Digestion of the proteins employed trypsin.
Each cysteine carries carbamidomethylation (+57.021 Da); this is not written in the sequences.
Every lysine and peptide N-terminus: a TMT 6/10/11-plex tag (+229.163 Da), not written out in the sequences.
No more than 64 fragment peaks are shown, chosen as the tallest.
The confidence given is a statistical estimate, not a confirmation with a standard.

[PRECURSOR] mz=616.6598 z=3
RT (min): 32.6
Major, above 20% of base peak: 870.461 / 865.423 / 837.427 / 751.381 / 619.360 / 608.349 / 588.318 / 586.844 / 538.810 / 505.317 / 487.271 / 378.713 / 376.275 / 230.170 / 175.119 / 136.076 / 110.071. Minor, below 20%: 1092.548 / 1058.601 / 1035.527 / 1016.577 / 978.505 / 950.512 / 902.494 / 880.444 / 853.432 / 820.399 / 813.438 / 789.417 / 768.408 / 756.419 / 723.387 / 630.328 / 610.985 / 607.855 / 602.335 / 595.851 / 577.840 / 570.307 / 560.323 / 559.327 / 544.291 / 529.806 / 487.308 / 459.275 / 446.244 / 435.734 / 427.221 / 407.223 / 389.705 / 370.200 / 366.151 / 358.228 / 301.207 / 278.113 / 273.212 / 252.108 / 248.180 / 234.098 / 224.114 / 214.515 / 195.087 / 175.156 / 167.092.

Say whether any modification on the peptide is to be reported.
Nope.

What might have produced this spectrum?
AGETYNIGGHNEK
Posterior probability: 0.99
Lower-ranked matches: n/a

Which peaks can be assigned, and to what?
110.071 is Imm-H | 136.076 is Imm-Y | 167.092 is int GH-CO | 195.087 is int GH | 224.114 is int HN-CO | 230.170 is intact tag | 252.108 is int HN | 273.212 is a1 | 278.113 is int YN | 301.207 is b1 | 358.228 is b2 | 366.151 is int GGHN | 370.200 is y4-NH3++ | 376.275 is y1 | 378.713 is y4++ | 407.223 is y5++ | 427.221 is y6-NH3++ | 435.734 is y6++ | 459.275 is a3 | 487.271 is b3 | 487.308 is y2-H2O | 505.317 is y2 | 560.323 is a4 | 570.307 is b4-H2O | 588.318 is b4 | 602.335 is y3-NH3 | 610.985 is parent-NH3+++ | 619.360 is y3 | 723.387 is a5 | 751.381 is b5 | 756.419 is y4 | 813.438 is y5 | 837.427 is a6 | 853.432 is y6-NH3 | 865.423 is b6 | 870.461 is y6 | 950.512 is a7 | 978.505 is b7 | 1035.527 is b8 | 1092.548 is b9

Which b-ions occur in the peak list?
b1, b2, b3, b4, b5, b6, b7, b8 and b9.

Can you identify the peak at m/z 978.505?
mz=978.505; ion=b7; description=the first 7 residues (AGETYNI), charge 1+

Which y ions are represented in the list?
y1, y2, y3, y4, y5 and y6.